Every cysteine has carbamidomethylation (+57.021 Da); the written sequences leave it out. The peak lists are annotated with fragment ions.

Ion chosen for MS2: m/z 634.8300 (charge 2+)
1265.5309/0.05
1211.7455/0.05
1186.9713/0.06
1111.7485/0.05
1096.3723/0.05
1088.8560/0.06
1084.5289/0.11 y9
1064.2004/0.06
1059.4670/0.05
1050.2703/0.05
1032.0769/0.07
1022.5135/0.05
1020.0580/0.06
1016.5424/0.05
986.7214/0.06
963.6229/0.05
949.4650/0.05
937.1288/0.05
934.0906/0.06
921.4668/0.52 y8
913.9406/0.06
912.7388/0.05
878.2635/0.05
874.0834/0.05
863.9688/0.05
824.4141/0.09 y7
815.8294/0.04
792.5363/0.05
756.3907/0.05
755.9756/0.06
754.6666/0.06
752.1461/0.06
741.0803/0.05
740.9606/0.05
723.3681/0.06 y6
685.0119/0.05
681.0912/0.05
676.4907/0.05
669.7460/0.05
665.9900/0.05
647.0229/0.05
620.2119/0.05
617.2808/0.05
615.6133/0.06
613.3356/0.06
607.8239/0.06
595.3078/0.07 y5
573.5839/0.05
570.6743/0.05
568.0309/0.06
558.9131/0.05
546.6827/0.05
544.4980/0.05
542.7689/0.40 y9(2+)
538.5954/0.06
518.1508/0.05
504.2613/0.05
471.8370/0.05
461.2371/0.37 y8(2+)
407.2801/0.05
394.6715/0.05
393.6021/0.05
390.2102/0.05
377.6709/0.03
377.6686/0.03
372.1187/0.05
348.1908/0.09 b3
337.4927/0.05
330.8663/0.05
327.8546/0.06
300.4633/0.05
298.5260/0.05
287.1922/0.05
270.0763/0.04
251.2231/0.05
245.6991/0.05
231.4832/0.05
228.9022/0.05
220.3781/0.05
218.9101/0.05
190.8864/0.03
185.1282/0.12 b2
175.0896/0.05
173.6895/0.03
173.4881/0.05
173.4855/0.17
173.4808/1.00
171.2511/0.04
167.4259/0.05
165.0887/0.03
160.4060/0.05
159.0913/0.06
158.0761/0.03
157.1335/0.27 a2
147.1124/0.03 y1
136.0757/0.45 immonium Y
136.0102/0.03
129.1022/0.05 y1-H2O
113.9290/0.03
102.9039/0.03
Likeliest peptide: AIYPTQYEGVK (confidence 99%)
PTMs: none | Molecular formula: C59H89N13O18 | Theoretical neutral mass: 1267.6449 Da | Protein match: MIP18 family-like domain-containing protein (CHLRE_01g045902v5, A0A2K3E7Q4) | Species: Chlamydomonas reinhardtii | Observed mass: 1267.645 Da | Order not fixed by the main ion series: A1-I2, Y7-V10

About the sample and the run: This sample is of Chlamydomonas reinhardtii origin. Sample conditions: material: soluble secretome of mating gametes; extract: SDS-PAGE gel slice, tryptic digest. Proteins were proteolysed with trypsin. MS/MS on Orbitrap Fusion, fragmentation by HCD.